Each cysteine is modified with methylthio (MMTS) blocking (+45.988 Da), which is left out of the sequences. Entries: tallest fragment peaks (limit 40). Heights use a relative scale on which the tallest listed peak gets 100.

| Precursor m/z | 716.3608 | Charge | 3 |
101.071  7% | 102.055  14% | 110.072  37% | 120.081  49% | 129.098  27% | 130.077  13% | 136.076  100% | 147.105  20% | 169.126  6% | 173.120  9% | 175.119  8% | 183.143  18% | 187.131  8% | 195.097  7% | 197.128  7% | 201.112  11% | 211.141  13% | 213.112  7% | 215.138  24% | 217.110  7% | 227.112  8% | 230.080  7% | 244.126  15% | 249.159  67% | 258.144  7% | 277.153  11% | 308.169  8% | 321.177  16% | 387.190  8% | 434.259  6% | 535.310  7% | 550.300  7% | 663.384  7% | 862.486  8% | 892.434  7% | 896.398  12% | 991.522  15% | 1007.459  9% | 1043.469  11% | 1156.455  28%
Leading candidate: LELGHLQAELFDNYVEEK
Conf.: 0.90
Formula: C97H147N23O32
Matched intensity: 49%
Bonds covered: 6 of 17
Protein: Lysine--tRNA ligase (lysS, A8FKI8)
Residues: 355-372
Matched peaks: Q immonium (101.071); E immonium (102.055); H immonium (110.072); F immonium (120.081); Y immonium (136.076); a2 (215.138); y4-NH3 2+ (244.126); y2-H2O (258.144); y3-H2O (387.190); b5 (550.300); b6 (663.384); b8 (862.486); y7 (896.398); b9 (991.522); y8 (1043.469)

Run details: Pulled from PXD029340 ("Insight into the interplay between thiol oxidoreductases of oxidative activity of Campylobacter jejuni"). The sample analysed here came from Campylobacter jejuni subsp. jejuni 81116. Sample details: strain: 81116; genome: CP000814; material: cells; extract: periplasmic proteins (osmotic shock, TCA precipitation); medium: BHI with 5% fetal bovine serum; time: 16-18 h; setting: microaerobic, 37 °C. Digestion was done with trypsin. Note that the instrument was Q Exactive.